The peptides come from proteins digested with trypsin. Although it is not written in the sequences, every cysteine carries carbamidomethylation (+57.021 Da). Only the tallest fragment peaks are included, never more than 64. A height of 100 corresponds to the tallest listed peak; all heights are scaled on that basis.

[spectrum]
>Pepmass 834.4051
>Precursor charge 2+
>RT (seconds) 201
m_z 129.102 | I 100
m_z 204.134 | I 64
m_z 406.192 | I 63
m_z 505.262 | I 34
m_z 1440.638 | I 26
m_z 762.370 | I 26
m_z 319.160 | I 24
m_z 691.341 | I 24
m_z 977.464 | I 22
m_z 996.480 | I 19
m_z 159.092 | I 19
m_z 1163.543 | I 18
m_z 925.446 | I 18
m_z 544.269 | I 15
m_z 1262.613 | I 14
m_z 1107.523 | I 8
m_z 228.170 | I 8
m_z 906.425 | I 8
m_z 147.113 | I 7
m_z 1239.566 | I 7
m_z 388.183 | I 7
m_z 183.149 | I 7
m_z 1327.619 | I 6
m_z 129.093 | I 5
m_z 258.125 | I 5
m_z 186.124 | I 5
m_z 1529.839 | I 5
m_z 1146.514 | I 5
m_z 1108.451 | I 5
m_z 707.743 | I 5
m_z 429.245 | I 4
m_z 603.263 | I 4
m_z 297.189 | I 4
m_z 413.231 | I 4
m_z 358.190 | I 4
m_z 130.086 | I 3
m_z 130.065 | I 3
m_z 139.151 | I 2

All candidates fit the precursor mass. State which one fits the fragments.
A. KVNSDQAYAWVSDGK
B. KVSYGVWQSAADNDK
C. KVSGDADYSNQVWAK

Answer: A
Count of matched b and y ions: 18 for A, 3 for B and 3 for C.

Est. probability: 0.99
Fragment ions: 129.102 y1-H2O, 130.086 y1-NH3, 147.113 y1, 159.092 imm W, 186.124 y2-H2O, 204.134 y2, 228.170 b2, 258.125 internal AW, 319.160 y3, 388.183 y4-H2O, 406.192 y4, 429.245 b4, 505.262 y5, 544.269 b5, 691.341 y6, 762.370 y7, 906.425 b8, 925.446 y8, 977.464 b9, 996.480 y9, 1107.523 y10-NH3, 1146.514 b10-NH3, 1163.543 b10, 1239.566 y11, 1262.613 b11, 1440.638 y13